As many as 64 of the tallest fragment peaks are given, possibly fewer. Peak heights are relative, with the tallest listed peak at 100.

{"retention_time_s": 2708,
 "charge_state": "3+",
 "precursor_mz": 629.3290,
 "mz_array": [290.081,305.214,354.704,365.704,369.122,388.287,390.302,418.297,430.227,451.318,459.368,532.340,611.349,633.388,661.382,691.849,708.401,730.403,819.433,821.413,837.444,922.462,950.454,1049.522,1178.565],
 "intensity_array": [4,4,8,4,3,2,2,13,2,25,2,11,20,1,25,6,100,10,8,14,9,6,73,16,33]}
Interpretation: [TMTpro]-INEC[Carbamidomethyl]EVEPC[Carbamidomethyl]K[TMTpro] (0.99)
Theoretical neutral mass: 1884.9571 Da
Explained intensity: 93%
Backbone bonds with an ion: 9 of 9
Source protein: EGF-like repeat and discoidin I-like domain-containing protein 3 (EDIL3, O43854)
Precursor neutral mass: 1884.965 Da
Specificity: one end was not made by the enzyme
Annotation:
- y1, 451.318
- y2, 611.349
- y3, 708.401
- y3^2+, 354.704
- y4, 837.444
- b1, 418.297
- b2, 532.340
- b3, 661.382
- b4, 821.413
- b5, 950.454
- b6, 1049.522
- b7, 1178.565
- y4-H2O, 819.433
- a1, 390.302
- a3, 633.388
- a5, 922.462
- internal EC[Carbamidomethyl], 290.081
- cleaved tag, 305.214

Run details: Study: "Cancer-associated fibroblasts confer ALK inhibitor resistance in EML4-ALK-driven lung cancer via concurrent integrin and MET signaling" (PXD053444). The analysed material came from Homo sapiens. Urea lysis, reduction/alkylation, Lys-C digestion, TMTpro 16-plex labelling, pooling, high-pH reversed-phase fractionation into 24 concatenated fractions; nanoLC C18 120-min gradient, Q Exactive HF-X, top-20 DDA. Sample conditions: run type: fraction series; extract: whole proteome (no phospho-enrichment); tmt channels: vehicle (DMSO) or ALK inhibitor (AL1), monoculture or coculture with fibroblasts, 4 replicates each; fraction: 08.